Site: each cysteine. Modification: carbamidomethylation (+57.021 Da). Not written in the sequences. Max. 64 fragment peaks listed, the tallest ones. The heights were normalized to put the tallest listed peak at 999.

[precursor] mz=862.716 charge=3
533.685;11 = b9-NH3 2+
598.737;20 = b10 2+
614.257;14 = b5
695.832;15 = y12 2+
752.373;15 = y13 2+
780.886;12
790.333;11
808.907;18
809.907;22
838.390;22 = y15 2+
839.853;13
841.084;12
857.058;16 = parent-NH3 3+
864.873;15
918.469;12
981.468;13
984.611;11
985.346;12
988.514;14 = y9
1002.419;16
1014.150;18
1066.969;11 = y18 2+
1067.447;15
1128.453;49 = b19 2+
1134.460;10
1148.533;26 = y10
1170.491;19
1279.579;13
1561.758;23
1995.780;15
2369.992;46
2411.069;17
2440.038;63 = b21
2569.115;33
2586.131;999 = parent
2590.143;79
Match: VN[-17.0265]KECCHGDLLECADDRAELAK
P(correct): 35%
Alternatives: anything else 65%
Neutral mass: 2585.126 Da

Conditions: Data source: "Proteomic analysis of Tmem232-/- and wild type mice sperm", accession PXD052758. The sample under study is from Mus musculus. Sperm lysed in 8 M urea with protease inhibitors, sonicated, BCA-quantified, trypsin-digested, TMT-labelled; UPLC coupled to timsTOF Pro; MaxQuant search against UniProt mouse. Protease: trypsin. Instrument used: timsTOF Pro. The software merged each recognised isotope cluster into one peak at charge 1.